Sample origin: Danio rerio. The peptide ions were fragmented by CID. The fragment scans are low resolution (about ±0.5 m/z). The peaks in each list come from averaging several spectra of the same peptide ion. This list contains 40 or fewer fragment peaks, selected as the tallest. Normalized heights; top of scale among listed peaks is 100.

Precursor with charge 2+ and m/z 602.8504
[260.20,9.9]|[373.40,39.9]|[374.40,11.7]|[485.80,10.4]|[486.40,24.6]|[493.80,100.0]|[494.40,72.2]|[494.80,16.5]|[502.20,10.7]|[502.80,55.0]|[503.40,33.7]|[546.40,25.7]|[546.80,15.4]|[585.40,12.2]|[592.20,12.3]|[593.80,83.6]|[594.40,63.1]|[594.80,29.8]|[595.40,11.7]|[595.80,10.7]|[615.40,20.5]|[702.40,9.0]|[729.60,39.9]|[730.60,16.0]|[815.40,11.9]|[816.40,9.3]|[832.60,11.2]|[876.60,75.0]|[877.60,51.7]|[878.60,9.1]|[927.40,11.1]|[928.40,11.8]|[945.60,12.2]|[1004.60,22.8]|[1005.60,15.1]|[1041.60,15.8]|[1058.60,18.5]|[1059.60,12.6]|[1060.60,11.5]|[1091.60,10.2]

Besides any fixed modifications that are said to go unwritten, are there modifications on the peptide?
The answer is no.

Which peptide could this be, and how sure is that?
* LSQFNEILLK, high

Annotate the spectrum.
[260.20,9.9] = y2|[373.40,39.9] = y3|[374.40,11.7] = y3 isotope|[485.80,10.4] = ?|[486.40,24.6] = y4|[493.80,100.0] = ?|[494.40,72.2] = ?|[494.80,16.5] = ?|[502.20,10.7] = ?|[502.80,55.0] = y8²⁺|[503.40,33.7] = ?|[546.40,25.7] = y9²⁺|[546.80,15.4] = ?|[585.40,12.2] = ?|[592.20,12.3] = ?|[593.80,83.6] = prec-H2O²⁺|[594.40,63.1] = ?|[594.80,29.8] = ?|[595.40,11.7] = ?|[595.80,10.7] = ?|[615.40,20.5] = y5|[702.40,9.0] = b6-NH3|[729.60,39.9] = y6|[730.60,16.0] = y6 isotope|[815.40,11.9] = b7-NH3|[816.40,9.3] = ?|[832.60,11.2] = b7|[876.60,75.0] = y7|[877.60,51.7] = y7 isotope|[878.60,9.1] = ?|[927.40,11.1] = ?|[928.40,11.8] = ?|[945.60,12.2] = b8|[1004.60,22.8] = y8|[1005.60,15.1] = y8 isotope|[1041.60,15.8] = b9-NH3|[1058.60,18.5] = b9|[1059.60,12.6] = b9 isotope|[1060.60,11.5] = ?|[1091.60,10.2] = y9

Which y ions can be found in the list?
y2, y3, y4, y5, y6, y7, y8 and y9.

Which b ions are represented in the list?
b7, b8 and b9.